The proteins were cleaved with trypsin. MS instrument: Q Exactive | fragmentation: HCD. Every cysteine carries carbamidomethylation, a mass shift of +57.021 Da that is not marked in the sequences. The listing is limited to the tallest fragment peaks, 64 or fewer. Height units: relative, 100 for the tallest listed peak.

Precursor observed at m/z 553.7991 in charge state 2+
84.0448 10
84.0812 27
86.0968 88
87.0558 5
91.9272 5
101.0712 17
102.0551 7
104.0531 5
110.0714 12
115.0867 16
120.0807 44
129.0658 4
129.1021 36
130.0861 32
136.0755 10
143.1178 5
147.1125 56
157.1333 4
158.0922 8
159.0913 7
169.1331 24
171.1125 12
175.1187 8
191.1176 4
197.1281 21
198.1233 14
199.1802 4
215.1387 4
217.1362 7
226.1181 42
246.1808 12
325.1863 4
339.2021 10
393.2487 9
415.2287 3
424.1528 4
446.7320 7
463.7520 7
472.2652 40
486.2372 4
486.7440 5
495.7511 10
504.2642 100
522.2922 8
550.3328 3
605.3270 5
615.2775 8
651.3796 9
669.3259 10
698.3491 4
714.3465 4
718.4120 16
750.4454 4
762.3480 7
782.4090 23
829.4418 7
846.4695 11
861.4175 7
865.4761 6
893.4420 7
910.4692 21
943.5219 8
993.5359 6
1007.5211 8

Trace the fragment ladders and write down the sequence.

The 2+ precursor ion, m/z 553.7991, has neutral mass 1105.584 Da.

For the y series, read from the C-terminus and start from water plus a proton (19.018):
y1 147.1125: +128.0947 = K
y2 246.1808: +99.0683 = V
y3 393.2487: +147.0679 = F
y4 522.2922: +129.0435 = E
y5 669.3259: +147.0337 = M(+15.99)
y6 782.4090: +113.0831 = L/I
y7 910.4692: +128.0602 = Q
y8 1007.5211: +97.0519 = P
Subtracting the last y ion from MH+: 99.07 = V

b-ion series, N-terminus onward, starting at 1.007 (a proton):
b2 197.1281: +196.1208 = a mass that would fit P + V
b3 325.1863: +128.0582 = Q
b(n) 714.3465: +389.1602 = a gap, not read here
b(n) 861.4175: +147.0710 = F
Whole peptide (MH+, less water) minus the last b ion: 227.16 = a mass that would fit K + V

The matched sequence, VPQLM[Oxidation]EFVK, has a theoretical mass of 1105.584 Da. These steps cannot tell L from I.

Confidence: 0.99
Interpreted peaks:
E-H2O immonium	84.0448
K-NH3 immonium	84.0812
L/I immonium	86.0968
Q immonium	101.0712
E immonium	102.0551
M immonium	104.0531
F immonium	120.0807
y1-H2O	129.1021
y1-NH3	130.0861
y1	147.1125
a2	169.1331
b2	197.1281
int(PQ-CO)	198.1233
int(PQ)	226.1181
y2	246.1808
b3	325.1863
int(PQL)	339.2021
y3	393.2487
int(M[Oxidation]EF)	424.1528
y7-H2O^2	446.7320
y8-CH4SO^2	472.2652
int(PQLM[Oxidation])	486.2372
y8-NH3^2	495.7511
y8^2	504.2642
y4	522.2922
y5-CH4SO	605.3270
int(PQLM[Oxidation]E)	615.2775
y5	669.3259
b6	714.3465
y6-CH4SO	718.4120
int(PQLM[Oxidation]EF)	762.3480
y6	782.4090
y7-CH4SO	846.4695
b7	861.4175
y7-NH3	893.4420
y7	910.4692
y8-CH4SO	943.5219
y8	1007.5211